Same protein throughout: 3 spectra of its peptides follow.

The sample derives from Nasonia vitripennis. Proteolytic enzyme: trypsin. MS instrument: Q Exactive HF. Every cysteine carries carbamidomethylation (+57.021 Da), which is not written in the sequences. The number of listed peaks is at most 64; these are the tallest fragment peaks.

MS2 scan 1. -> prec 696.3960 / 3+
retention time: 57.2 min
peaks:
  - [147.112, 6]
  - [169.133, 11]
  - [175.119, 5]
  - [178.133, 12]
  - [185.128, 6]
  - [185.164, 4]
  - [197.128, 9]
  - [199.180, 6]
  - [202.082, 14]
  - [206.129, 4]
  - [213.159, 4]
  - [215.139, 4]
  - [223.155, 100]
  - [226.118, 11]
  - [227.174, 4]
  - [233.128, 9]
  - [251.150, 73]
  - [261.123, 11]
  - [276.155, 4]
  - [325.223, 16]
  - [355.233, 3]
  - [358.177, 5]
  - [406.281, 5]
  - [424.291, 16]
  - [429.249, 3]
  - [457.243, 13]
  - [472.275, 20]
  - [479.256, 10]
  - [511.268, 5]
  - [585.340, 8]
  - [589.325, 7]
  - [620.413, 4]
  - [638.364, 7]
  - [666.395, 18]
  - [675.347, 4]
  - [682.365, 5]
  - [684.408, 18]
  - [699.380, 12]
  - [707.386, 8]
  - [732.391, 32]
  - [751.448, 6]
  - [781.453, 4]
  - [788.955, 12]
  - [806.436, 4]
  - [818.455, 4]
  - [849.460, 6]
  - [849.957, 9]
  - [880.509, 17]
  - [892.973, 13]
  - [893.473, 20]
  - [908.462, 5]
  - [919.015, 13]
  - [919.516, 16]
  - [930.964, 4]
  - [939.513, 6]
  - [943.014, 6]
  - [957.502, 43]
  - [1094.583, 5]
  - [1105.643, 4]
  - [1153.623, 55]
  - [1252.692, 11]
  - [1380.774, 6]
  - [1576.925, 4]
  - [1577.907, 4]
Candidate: HIPYPVKVPVPQPYPVEK
Conf.: very strong
Labelled peaks: 147.112 is y1 | 169.133 is internal-PV-CO | 197.128 is internal-PV | 223.155 is a2 | 226.118 is internal-PQ | 233.128 is internal-PY-CO | 251.150 is b2 | 261.123 is internal-PY | 276.155 is y2 | 325.223 is internal-PVK | 358.177 is internal-PYP | 424.291 is internal-PVKV | 457.243 is internal-PYPV | 472.275 is y4 | 479.256 is y8²⁺ | 511.268 is b4 | 585.340 is internal-PYPVK | 620.413 is internal-PVKVPV | 684.408 is internal-PYPVKV | 707.386 is b6 | 732.391 is y6 | 788.955 is y14²⁺ | 818.455 is b7-NH3 | 919.015 is y16²⁺ | 919.516 is y16²⁺ isotope | 957.502 is y8 | 1153.623 is y10 | 1252.692 is y11 | 1380.774 is y12

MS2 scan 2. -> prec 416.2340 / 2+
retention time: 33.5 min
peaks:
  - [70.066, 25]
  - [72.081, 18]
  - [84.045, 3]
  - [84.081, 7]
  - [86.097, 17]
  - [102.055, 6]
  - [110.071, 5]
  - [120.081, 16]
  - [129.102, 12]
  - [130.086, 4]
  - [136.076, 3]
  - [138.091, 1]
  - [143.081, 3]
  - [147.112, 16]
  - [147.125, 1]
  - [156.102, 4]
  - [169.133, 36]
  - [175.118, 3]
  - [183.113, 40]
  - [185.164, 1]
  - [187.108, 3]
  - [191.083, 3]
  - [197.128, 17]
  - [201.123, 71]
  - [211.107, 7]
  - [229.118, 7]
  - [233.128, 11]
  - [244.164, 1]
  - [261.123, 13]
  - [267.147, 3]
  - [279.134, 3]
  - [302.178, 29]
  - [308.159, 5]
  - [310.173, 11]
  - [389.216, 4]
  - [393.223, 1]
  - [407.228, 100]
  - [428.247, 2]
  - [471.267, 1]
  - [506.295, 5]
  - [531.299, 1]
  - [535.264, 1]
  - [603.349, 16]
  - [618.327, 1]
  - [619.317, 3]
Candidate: EVPVPYK
Conf.: very strong
Labelled peaks: 70.066 is Imm-P | 72.081 is Imm-V | 84.045 is Imm-E-H2O | 84.081 is Imm-K-NH3 | 102.055 is a1 | 129.102 is y1-H2O | 130.086 is y1-NH3 | 136.076 is Imm-Y | 147.112 is y1 | 169.133 is internal-VP-CO | 197.128 is internal-VP | 201.123 is a2 | 211.107 is b2-H2O | 229.118 is b2 | 233.128 is internal-PY-CO | 261.123 is internal-PY | 302.178 is y5²⁺ | 308.159 is b3-H2O | 310.173 is y2 | 389.216 is y3-H2O | 407.228 is y3 | 506.295 is y4 | 603.349 is y5

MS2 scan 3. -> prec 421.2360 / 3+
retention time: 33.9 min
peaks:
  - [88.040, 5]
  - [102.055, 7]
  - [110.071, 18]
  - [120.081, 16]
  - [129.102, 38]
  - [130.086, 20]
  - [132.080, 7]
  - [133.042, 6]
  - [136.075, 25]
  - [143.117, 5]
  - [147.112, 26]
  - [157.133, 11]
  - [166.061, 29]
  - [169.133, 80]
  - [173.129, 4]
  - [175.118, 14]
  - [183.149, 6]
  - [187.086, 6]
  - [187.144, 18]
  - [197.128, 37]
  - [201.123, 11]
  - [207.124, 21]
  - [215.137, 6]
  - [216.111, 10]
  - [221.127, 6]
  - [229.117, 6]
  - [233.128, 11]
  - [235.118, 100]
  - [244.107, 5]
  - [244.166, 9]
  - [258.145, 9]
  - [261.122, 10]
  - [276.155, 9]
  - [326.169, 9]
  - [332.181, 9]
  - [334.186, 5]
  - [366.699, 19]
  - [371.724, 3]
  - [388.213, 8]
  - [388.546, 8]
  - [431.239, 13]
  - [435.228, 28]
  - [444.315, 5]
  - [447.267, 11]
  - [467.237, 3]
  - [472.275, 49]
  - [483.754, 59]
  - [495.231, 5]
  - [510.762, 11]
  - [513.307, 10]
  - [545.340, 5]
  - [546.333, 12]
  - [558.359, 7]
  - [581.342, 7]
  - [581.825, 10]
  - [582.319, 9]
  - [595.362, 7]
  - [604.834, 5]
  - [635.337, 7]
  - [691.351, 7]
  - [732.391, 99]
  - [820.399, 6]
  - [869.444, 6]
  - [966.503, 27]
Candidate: VPVPHPYPVEK
Conf.: very strong
Labelled peaks: 102.055 is Imm-E | 110.071 is Imm-H | 129.102 is y1-H2O | 130.086 is y1-NH3 | 136.075 is Imm-Y | 147.112 is y1 | 169.133 is a2 | 197.128 is b2 | 201.123 is internal-VE-CO | 207.124 is internal-PH-CO | 229.117 is internal-VE | 233.128 is internal-PY-CO | 235.118 is internal-PH | 258.145 is y2-H2O | 261.122 is internal-PY | 276.155 is y2 | 326.169 is internal-PVE | 334.186 is internal-VPH | 366.699 is y6²⁺ | 388.213 is y10³⁺ | 388.546 is y10³⁺ isotope | 431.239 is internal-PVPH | 435.228 is y7²⁺ | 472.275 is y4 | 483.754 is y8²⁺ | 495.231 is internal-PHPY | 635.337 is y5 | 691.351 is internal-PVPHPY | 732.391 is y6 | 869.444 is y7 | 966.503 is y8

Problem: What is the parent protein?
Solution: Uncharacterized protein (100120344, A0A7M6UMG7).

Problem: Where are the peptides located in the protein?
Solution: EVPVPYK (132-138), HIPYPVKVPVPQPYPVEK (184-201), VPVPHPYPVEK (285-295).

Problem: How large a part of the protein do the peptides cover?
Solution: The protein has 370 residues and they cover 36 of them (10%).